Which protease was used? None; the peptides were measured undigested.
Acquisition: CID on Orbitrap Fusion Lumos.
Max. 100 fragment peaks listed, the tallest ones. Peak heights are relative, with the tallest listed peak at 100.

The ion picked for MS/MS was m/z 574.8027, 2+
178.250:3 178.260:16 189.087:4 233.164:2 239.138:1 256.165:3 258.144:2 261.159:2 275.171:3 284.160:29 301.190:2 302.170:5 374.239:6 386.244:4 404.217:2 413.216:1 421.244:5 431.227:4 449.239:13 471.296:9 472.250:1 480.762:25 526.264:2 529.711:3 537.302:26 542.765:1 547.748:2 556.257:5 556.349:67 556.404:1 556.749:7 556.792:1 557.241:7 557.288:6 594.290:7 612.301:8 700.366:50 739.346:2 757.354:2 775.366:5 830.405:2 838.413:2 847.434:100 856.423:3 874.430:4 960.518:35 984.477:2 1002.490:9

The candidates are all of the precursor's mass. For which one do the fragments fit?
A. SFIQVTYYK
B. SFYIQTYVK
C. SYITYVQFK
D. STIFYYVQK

STIFYYVQK, labeled D. Matched b and y fragment ions: 1 for A, 1 for B, 2 for C and 14 for D.

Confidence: confident
Assigned peaks: {"b2+": 189.087, "internal IF-CO": 233.164, "y2-NH3+": 258.144, "internal IF": 261.159, "y2+": 275.171, "b3-H2O+": 284.160, "b3+": 302.170, "y3+": 374.239, "a4+": 421.244, "b4-H2O+": 431.227, "b4+": 449.239, "y7-NH3++": 472.250, "y7++": 480.762, "y4+": 537.302, "b5-H2O+": 594.290, "b5+": 612.301, "y5+": 700.366, "b6-H2O+": 757.354, "b6+": 775.366, "y6-NH3+": 830.405, "y6+": 847.434, "b7-H2O+": 856.423, "b7+": 874.430, "y7+": 960.518, "b8-H2O+": 984.477, "b8+": 1002.490}